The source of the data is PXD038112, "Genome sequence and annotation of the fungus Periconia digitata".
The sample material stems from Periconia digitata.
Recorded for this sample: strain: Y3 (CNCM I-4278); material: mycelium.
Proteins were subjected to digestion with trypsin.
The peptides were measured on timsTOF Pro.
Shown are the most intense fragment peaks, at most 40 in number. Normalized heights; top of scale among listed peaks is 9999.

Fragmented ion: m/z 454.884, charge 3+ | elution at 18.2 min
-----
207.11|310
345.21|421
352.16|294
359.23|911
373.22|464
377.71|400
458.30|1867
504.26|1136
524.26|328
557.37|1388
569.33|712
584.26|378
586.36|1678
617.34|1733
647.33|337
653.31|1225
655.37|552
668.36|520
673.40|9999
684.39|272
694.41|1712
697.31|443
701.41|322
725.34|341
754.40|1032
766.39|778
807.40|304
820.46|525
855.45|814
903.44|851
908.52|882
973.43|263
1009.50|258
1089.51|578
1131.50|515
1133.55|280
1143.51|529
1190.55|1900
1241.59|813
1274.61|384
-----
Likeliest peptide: ATTGEHLEMFAR [90%]
Bonds covered: 6 of 11 | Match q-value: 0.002 | Taxon: Periconia digitata | Neutral mass: 1361.630 Da | Stretches of unproven order: A1-T2, G4-E5, M9-R12
Fragment assignments:
y4 524.26
y5 653.31
y6 766.39
y7 903.44
y9 1089.51
y10 1190.55